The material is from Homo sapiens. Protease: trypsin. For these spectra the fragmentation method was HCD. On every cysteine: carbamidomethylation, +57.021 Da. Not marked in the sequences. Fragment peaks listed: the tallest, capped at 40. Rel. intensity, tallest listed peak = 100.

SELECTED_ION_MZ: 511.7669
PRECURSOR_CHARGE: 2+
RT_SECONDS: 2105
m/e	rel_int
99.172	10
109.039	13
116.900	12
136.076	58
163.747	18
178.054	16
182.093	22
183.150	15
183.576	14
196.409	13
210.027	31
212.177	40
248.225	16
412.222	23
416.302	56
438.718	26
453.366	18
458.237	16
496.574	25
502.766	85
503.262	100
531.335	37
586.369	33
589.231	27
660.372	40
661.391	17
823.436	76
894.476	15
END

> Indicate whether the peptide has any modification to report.
No, none.

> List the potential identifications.
* QAYEDLRK (high)

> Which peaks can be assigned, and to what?
- y3, 416.30
- y4, 531.34
- y5, 660.37
- y6, 823.44
- y6 2+, 412.22
- y7, 894.48
- b7 2+, 438.72
- b2-H2O, 182.09
- b5-H2O, 589.23
- precursor-H2O 2+, 502.77
- precursor-NH3 2+, 503.26
- imm(Y), 136.08

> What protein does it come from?
Structural maintenance of chromosomes protein 4 (SMC4, Q9NTJ3), residues 1122 to 1129.